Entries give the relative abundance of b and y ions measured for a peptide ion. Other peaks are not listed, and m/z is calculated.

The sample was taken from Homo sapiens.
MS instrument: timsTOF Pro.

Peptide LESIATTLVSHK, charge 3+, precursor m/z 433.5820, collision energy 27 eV
- MZ 284.172 INT 0.397 = y2
- MZ 342.706 INT 0.553 = y6++
- MZ 371.204 INT 0.340 = y3
- MZ 393.229 INT 0.553 = y7++
- MZ 443.250 INT 0.291 = b4
- MZ 470.272 INT 0.414 = y4
- MZ 583.356 INT 0.299 = y5
- MZ 615.335 INT 1.000 = b6
- MZ 684.404 INT 0.656 = y6
- MZ 785.452 INT 0.353 = y7
- MZ 856.489 INT 0.197 = y8
- MZ 969.573 INT 0.205 = y9

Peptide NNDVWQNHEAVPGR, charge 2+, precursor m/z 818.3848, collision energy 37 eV
- MZ 329.193 INT 0.085 = y3
- MZ 344.120 INT 0.333 = b3
- MZ 443.188 INT 0.512 = b4
- MZ 499.299 INT 1.000 = y5
- MZ 765.400 INT 0.644 = y7
- MZ 871.369 INT 0.604 = b7
- MZ 879.443 INT 0.364 = y8
- MZ 1193.581 INT 0.558 = y10
- MZ 1307.576 INT 0.078 = b11

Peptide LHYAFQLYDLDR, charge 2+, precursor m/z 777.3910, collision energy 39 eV
- MZ 251.150 INT 1.000 = b2
- MZ 403.230 INT 0.675 = y3
- MZ 414.214 INT 0.875 = b3
- MZ 485.251 INT 0.442 = b4
- MZ 632.319 INT 0.283 = b5
- MZ 681.320 INT 0.642 = y5
- MZ 760.378 INT 0.608 = b6
- MZ 794.404 INT 0.700 = y6
- MZ 873.462 INT 0.608 = b7
- MZ 922.463 INT 0.592 = y7
- MZ 1036.525 INT 0.375 = b8
- MZ 1140.568 INT 0.525 = y9
- MZ 1151.552 INT 0.625 = b9
- MZ 1303.632 INT 0.908 = y10

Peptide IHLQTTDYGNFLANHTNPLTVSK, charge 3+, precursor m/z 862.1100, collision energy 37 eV
- MZ 364.234 INT 0.564 = b3
- MZ 434.261 INT 0.680 = y4
- MZ 492.293 INT 0.302 = b4
- MZ 555.799 INT 0.422 = y10++
- MZ 591.317 INT 0.382 = y11++
- MZ 644.398 INT 0.355 = y6
- MZ 645.809 INT 1.000 = b11++
- MZ 702.351 INT 0.391 = b12++
- MZ 778.415 INT 0.213 = y14++
- MZ 859.488 INT 0.196 = y8
- MZ 863.421 INT 0.458 = b15++
- MZ 945.971 INT 0.907 = y17++
- MZ 970.966 INT 0.204 = b17++
- MZ 996.495 INT 0.427 = y18++
- MZ 1047.019 INT 0.569 = y19++
- MZ 1076.035 INT 0.293 = b19++
- MZ 1110.590 INT 0.129 = y10
- MZ 1111.048 INT 0.338 = y20++
- MZ 1167.590 INT 0.449 = y21++

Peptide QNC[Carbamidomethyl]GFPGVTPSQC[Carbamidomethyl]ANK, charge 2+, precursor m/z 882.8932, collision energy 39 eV
- MZ 403.139 INT 0.787 = b3
- MZ 460.161 INT 0.398 = b4
- MZ 492.223 INT 0.574 = y4
- MZ 607.229 INT 0.741 = b5
- MZ 804.367 INT 1.000 = y7
- MZ 860.372 INT 0.815 = b8
- MZ 905.415 INT 0.380 = y8
- MZ 1004.483 INT 0.676 = y9
- MZ 1061.504 INT 0.852 = y10
- MZ 1158.557 INT 0.750 = y11
- MZ 1522.678 INT 0.546 = y14

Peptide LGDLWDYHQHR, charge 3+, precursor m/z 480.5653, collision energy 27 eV
- MZ 428.196 INT 1.000 = y6++
- MZ 440.236 INT 0.447 = y3
- MZ 521.236 INT 0.687 = y7++
- MZ 577.295 INT 0.464 = y4
- MZ 577.778 INT 0.458 = y8++
- MZ 635.292 INT 0.492 = y9++
- MZ 663.802 INT 0.542 = y10++
- MZ 740.359 INT 0.643 = y5
- MZ 855.386 INT 0.805 = y6
- MZ 1041.465 INT 0.257 = y7

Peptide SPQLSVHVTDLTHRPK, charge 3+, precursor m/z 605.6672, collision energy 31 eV
- MZ 313.151 INT 0.523 = b3
- MZ 484.270 INT 0.654 = y8++
- MZ 532.772 INT 1.000 = b10++
- MZ 533.804 INT 0.451 = y9++
- MZ 537.326 INT 0.458 = y4
- MZ 602.333 INT 0.732 = y10++
- MZ 638.373 INT 0.248 = y5
- MZ 651.867 INT 0.529 = y11++
- MZ 695.383 INT 0.876 = y12++
- MZ 751.457 INT 0.542 = y6
- MZ 751.926 INT 0.627 = y13++
- MZ 815.955 INT 0.484 = y14++
- MZ 864.481 INT 0.569 = y15++
- MZ 866.484 INT 0.726 = y7
- MZ 967.532 INT 0.529 = y8
- MZ 1066.600 INT 0.196 = y9
- MZ 1203.659 INT 0.059 = y10
- MZ 1302.728 INT 0.536 = y11

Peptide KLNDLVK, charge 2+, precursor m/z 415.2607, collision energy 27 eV
- MZ 246.181 INT 0.347 = y2
- MZ 356.229 INT 0.280 = b3
- MZ 359.265 INT 0.609 = y3
- MZ 471.256 INT 0.707 = b4
- MZ 474.292 INT 0.324 = y4
- MZ 584.340 INT 0.582 = b5
- MZ 588.335 INT 0.880 = y5
- MZ 701.419 INT 1.000 = y6